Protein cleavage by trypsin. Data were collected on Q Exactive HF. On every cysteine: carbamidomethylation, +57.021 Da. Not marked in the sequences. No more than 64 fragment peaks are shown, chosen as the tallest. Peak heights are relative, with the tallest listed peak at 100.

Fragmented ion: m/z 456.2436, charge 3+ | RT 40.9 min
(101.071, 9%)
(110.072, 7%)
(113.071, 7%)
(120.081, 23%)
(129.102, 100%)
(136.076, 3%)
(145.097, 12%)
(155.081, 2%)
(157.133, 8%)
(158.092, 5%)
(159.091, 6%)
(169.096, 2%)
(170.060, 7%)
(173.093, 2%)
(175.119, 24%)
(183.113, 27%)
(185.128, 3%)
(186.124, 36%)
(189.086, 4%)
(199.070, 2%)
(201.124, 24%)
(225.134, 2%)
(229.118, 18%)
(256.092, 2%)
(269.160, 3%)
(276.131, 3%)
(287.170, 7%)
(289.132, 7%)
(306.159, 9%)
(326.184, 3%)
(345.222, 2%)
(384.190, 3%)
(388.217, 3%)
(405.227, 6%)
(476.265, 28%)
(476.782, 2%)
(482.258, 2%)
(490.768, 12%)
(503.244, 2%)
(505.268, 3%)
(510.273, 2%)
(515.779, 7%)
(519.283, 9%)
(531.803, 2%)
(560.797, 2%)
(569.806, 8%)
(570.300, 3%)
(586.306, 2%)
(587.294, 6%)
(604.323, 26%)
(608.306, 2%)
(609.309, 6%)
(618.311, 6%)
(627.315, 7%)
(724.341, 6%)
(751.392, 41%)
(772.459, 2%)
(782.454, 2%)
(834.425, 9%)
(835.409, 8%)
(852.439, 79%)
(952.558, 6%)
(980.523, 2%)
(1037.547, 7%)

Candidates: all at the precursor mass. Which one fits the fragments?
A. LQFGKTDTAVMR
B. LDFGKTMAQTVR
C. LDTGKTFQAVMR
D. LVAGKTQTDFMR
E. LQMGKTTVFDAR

C (LDTGKTFQAVMR). Series b and y, matched ions: 5 for A, 4 for B, 14 for C, 3 for D and 2 for E.

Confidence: 99%
Interpreted peaks: 101.071 = Q immonium, 120.081 = F immonium, 158.092 = y1-NH3, 175.119 = y1, 186.124 = internal-GK, 201.124 = a2, 229.118 = b2, 269.160 = internal-TGK-H2O, 287.170 = internal-TGK, 289.132 = y2-NH3, 306.159 = y2, 388.217 = internal-TGKT, 405.227 = y3, 476.265 = y4, 482.258 = y8-NH3²⁺, 490.768 = y8²⁺, 510.273 = y9-H2O²⁺, 519.283 = y9²⁺, 560.797 = y10-H2O²⁺, 569.806 = y10²⁺, 587.294 = y5-NH3, 604.323 = y5, 618.311 = y11-H2O²⁺, 627.315 = y11²⁺, 751.392 = y6, 834.425 = y7-H2O, 835.409 = y7-NH3, 852.439 = y7, 980.523 = y8, 1037.547 = y9